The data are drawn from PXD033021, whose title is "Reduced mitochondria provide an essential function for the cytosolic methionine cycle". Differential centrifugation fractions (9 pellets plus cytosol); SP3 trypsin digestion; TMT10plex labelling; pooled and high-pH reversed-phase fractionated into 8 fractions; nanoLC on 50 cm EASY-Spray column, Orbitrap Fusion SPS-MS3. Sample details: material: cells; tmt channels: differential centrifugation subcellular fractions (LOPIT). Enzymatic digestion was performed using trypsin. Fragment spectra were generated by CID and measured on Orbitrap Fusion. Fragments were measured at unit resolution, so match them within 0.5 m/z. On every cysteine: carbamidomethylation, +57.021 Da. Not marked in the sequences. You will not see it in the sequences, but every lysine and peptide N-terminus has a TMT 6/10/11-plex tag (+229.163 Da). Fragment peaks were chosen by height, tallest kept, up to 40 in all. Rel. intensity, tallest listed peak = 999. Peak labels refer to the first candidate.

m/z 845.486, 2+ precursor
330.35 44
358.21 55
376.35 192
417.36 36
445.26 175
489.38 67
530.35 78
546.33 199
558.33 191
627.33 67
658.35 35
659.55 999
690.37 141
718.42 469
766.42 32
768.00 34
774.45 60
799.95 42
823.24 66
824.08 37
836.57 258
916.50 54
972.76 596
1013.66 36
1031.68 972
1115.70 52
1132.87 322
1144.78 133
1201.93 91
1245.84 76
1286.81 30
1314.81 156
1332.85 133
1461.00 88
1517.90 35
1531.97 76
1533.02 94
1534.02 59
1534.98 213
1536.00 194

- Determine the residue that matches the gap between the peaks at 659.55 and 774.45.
  Observed 114.90, residue mass 115.03, matched to aspartate (D).

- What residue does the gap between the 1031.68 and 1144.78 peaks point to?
  The gap is 113.10, which matches leucine or isoleucine (L/I), residue mass 113.08.

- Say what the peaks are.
  y_1	376.35
y_2	489.38
y_3	546.33
y_4	659.55
y_5	774.45
y_7	972.76
y_8	1132.87
y_9	1245.84
y_10	1332.85
b_2	358.21
b_3	445.26
b_4	558.33
b_5	718.42
b_7	916.50
b_8	1031.68
b_9	1144.78
b_10	1201.93
b_11	1314.81
y_8-NH3	1115.70
b_8-H2O	1013.66
a_2	330.35
a_3	417.36
a_4	530.35
a_5	690.37
a_11	1286.81
precursor-H2O²⁺	836.57

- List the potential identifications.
  GASLCPTDLGLK
Estimated probability: 99%